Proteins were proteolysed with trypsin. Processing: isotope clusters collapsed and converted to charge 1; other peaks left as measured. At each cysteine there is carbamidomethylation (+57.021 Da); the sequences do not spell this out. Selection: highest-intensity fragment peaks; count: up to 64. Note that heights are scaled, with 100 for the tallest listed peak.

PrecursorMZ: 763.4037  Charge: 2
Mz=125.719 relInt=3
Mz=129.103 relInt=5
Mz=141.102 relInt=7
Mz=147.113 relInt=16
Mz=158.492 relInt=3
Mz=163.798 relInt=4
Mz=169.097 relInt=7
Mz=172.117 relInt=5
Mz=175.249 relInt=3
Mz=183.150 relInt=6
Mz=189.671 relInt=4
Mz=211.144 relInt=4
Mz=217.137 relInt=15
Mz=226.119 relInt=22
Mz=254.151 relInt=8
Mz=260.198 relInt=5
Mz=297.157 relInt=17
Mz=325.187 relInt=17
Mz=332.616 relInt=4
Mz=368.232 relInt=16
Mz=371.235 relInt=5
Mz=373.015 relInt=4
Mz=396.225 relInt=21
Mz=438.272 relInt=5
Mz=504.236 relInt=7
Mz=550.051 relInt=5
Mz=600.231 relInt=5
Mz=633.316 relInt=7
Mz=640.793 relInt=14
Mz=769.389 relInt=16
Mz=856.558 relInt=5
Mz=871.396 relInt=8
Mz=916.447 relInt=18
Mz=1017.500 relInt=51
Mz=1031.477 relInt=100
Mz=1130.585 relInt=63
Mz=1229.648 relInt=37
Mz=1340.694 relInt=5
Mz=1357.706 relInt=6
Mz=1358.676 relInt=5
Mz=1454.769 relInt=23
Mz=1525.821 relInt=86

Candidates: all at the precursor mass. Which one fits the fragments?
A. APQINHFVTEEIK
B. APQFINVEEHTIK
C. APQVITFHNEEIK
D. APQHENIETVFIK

The answer is C, APQVITFHNEEIK.

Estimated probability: 99%
Fragment ions: 1130.59 -> y9, 1017.50 -> y8, 1229.65 -> y10, 1454.77 -> y12, 226.12 -> int. PQ, 396.23 -> b4, 916.45 -> y7, 297.16 -> b3, 325.19 -> int. PQV, 769.39 -> y6, 147.11 -> y1, 368.23 -> a4, 141.10 -> a2, 169.10 -> b2, 1357.71 -> y11, 438.27 -> int. PQVI, 1340.69 -> y11-NH3, 129.10 -> y1-H2O, 371.24 -> y3-H2O, 260.20 -> y2